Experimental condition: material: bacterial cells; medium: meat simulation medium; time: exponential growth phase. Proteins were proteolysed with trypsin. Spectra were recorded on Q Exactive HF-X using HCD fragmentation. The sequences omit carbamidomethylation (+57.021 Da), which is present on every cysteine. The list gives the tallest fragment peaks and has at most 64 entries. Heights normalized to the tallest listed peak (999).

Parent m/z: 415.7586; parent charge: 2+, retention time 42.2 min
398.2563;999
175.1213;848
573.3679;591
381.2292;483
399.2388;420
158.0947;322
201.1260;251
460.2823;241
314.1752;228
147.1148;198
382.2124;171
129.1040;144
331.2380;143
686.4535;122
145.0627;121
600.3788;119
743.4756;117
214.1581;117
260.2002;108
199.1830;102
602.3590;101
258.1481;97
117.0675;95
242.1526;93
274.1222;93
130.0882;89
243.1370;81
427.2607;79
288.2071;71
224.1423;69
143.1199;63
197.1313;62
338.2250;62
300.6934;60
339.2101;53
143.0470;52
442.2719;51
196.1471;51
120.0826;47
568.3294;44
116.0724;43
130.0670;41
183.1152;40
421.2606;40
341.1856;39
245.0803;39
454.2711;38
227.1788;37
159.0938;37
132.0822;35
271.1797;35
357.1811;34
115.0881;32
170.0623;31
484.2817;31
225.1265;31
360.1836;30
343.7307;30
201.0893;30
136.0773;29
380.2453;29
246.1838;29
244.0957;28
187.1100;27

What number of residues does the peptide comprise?
8 residues in total.

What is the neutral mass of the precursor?
829.503 Da, the result of (m/z minus 1.00728) times 2.

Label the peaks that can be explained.
147.1148 = y1; 260.2002 = y2; 331.2380 = y3; 460.2823 = y4; 573.3679 = y5; 686.4535 = y6; 343.7307 = y6^2; 743.4756 = y7; 145.0627 = b2; 258.1481 = b3; 129.1040 = y1-H2O; 130.0882 = y1-NH3; 442.2719 = y4-H2O; 117.0675 = a2; 314.1752 = internal-IEA; 427.2607 = internal-IIEA

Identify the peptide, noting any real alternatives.
SGIIEAIK
Confidence: 0.99

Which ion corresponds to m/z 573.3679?
It is y5 at m/z 573.3679: the last 5 residues (IEAIK), charge 1+.

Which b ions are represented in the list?
b2 and b3.

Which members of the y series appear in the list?
y1, y2, y3, y4, y5, y6 and y7.

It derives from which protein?
TetR/AcrR family transcriptional regulator (RAK27_08260, A0AAW9JVJ9, Carnobacterium maltaromaticum), residues 176 to 183.